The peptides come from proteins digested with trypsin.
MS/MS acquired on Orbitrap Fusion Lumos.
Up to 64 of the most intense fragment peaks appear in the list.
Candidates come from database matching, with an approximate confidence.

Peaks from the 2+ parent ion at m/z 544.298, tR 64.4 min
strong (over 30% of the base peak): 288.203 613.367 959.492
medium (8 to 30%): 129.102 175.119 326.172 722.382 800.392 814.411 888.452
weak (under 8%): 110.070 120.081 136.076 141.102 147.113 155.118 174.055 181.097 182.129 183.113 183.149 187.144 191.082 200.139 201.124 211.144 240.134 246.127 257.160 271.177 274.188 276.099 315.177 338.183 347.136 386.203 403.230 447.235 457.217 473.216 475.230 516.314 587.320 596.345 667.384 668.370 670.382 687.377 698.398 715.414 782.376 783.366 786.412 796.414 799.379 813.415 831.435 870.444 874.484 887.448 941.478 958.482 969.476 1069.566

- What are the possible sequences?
  KAGW[+31.9898]PIDIR, probability 90%

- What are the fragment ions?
  288.203 is y2, 613.367 is y5, 959.492 is y8, 888.452 is y7, 800.392 is b7, 175.119 is y1, 326.172 is PID internal, 814.411 is y6-NH3, 475.230 is b4, 200.139 is b2, 870.444 is y7-H2O, 271.177 is y2-NH3, 257.160 is b3, 182.129 is b2-H2O, 403.230 is y3, 831.435 is y6, 447.235 is a4, 183.113 is b2-NH3, 183.149 is PI-CO internal, 596.345 is y5-NH3, 386.203 is y3-NH3, 240.134 is b3-NH3, 782.376 is b7-H2O, 516.314 is y4, 457.217 is b4-H2O, 941.478 is y8-H2O, 783.366 is b7-NH3, 347.136 is AGW[+31.9898] internal, 276.099 is GW[+31.9898] internal, 211.144 is PI internal

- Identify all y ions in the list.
  y1, y2, y3, y4, y5, y6, y7 and y8.